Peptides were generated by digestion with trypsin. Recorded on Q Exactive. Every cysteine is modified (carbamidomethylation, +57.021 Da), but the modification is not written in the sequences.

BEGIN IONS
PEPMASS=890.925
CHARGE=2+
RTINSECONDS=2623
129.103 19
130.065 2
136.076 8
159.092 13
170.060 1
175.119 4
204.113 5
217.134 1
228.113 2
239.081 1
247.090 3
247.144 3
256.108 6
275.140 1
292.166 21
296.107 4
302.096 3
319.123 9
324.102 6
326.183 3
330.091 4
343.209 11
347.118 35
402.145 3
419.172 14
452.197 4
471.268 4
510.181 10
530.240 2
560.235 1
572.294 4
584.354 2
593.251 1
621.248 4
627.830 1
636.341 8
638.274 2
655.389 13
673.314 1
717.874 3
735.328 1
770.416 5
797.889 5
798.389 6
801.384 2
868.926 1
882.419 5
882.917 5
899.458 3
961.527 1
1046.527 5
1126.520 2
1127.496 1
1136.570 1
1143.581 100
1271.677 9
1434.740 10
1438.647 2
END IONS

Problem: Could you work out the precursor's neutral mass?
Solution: In daltons, 1779.835, from (m/z − 1.00728) × 2.

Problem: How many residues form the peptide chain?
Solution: Its length is 14 residues.

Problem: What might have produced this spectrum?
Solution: WCYKPFEDAIQPAR
Confidence in the match: 99%

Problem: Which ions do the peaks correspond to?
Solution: 136.076: Imm-Y | 159.092: Imm-W | 175.119: y1 | 292.166: YK internal | 296.107: CY-CO internal | 319.123: a2 | 324.102: CY internal | 326.183: y3-NH3 | 343.209: y3 | 347.118: b2 | 452.197: CYK internal | 471.268: y4 | 510.181: b3 | 560.235: PFEDA internal | 572.294: y10(2+) | 584.354: y5 | 621.248: b4-NH3 | 627.830: y11-NH3(2+) | 636.341: y11(2+) | 638.274: b4 | 655.389: y6 | 673.314: PFEDAI internal | 717.874: y12(2+) | 735.328: b5 | 770.416: y7 | 797.889: y13(2+) | 798.389: y13(2+)+i | 899.458: y8 | 1046.527: y9 | 1143.581: y10 | 1271.677: y11 | 1434.740: y12 | 1438.647: b11